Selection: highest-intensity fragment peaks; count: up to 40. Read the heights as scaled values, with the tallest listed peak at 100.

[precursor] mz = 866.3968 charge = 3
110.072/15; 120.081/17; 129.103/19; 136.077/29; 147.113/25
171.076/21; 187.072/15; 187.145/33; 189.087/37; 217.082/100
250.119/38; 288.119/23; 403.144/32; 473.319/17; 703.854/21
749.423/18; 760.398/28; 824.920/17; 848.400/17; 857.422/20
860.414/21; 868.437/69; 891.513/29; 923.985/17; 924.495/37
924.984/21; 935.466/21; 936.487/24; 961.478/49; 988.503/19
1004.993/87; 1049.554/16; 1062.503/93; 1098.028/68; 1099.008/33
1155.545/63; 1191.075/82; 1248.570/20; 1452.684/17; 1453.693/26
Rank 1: TDADADSWSEIREDDAAFEARVK
Confidence: near certain
Modified residues: none
Mass error: +0.3 ppm
Explained intensity: 63%
Backbone bonds with an ion: 15 of 22
From protein: Ankyrin-2 (Ank2, Q8C8R3)
Measured neutral mass: 2596.169 Da
Order not shown by the fragments: R12-D15, F18-E19, A20-V22
Ions assigned:
mz,ion
147.113,y1
473.319,y4
749.423,y6
891.513,y8
703.854,y12 2+
760.398,y13 2+
824.920,y14 2+
868.437,y15 2+
961.478,y16 2+
1004.993,y17 2+
1062.503,y18 2+
1098.028,y19 2+
1155.545,y20 2+
1248.570,y22 2+
217.082,b2
288.119,b3
403.144,b4
129.103,y1-H2O
189.087,a2
187.072,int. DA
120.081,Imm-F

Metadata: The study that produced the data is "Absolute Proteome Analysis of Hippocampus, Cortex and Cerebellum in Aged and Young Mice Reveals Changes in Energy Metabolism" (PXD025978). Source organism: Mus musculus. Sample conditions: strain: C57BL/10J; extract: SDS lysate, MED FASP LysC and trypsin digest. Cleaved with trypsin. The mass spectrometer used was Q Exactive HF, with HCD as the fragmentation method.